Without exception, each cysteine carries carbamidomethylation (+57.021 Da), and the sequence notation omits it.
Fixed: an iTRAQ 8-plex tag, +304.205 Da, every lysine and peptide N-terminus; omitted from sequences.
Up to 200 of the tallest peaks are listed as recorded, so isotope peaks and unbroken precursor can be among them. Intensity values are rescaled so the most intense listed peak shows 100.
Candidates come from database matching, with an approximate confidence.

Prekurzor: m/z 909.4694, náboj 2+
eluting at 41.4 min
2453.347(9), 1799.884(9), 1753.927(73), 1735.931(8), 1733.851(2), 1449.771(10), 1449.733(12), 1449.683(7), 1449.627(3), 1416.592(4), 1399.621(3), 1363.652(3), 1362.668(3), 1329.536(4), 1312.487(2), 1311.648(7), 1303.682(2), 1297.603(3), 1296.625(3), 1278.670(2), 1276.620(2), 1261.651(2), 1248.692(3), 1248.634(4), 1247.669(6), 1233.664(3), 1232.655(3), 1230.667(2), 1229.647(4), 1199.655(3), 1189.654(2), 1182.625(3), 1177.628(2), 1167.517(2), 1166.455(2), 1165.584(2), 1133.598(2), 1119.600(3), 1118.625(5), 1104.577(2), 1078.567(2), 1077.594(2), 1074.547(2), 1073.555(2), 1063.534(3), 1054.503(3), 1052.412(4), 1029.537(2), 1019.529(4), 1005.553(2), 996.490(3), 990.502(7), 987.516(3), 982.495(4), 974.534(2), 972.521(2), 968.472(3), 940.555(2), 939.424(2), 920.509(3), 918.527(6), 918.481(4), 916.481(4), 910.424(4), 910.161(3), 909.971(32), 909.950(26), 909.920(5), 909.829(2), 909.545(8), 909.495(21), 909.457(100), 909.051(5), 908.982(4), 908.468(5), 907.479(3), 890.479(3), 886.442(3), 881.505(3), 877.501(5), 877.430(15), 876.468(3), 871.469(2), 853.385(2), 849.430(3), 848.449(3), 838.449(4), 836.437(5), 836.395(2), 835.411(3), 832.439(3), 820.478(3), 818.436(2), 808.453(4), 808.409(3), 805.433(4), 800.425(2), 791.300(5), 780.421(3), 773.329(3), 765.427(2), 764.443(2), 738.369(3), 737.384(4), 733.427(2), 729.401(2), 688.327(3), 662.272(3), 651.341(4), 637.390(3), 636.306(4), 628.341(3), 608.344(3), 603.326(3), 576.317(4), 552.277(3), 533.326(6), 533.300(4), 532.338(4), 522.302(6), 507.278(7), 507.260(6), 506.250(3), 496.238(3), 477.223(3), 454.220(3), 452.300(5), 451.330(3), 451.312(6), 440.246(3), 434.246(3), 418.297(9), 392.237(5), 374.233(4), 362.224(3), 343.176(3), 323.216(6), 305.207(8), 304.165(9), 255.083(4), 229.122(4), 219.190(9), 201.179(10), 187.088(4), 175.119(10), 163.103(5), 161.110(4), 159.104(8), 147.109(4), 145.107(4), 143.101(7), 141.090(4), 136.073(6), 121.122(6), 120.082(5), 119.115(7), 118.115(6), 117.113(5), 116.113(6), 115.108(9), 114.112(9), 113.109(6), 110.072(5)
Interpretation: SDETVAM[+15.9949]IEAYLR
P(correct): 90%
Formula: C71[13C]7H128N19[15N]O27S
Calculated monoisotopic mass: 1816.9184 Da
Precursor mass error: +3.2 ppm
Share of listed intensity explained: 16%
Bonds covered: 9 of 12
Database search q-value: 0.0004
Neutral mass: 1816.924 Da
Peaks accounted for:
175.119: y1
522.302: y4
651.341: y5
764.443: y6
982.495: y8
1182.625: y10
1311.648: y11
392.237: b1
507.278: b2
636.306: b3
836.437: b5
907.479: b6
1054.503: b7
1296.625: b9
434.246: y3-NH3
1118.625: y10-CH4SO
1165.584: y10-NH3
1247.669: y11-CH4SO
990.502: b7-CH4SO
136.073: immonium Y
113.109: reporter ion
114.112: reporter ion
115.108: reporter ion
116.113: reporter ion
117.113: reporter ion
118.115: reporter ion
119.115: reporter ion
121.122: reporter ion

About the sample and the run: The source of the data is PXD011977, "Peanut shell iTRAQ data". Organism: Arachis hypogaea. Proteins were cut into peptides with trypsin. Spectra were acquired on TripleTOF 5600.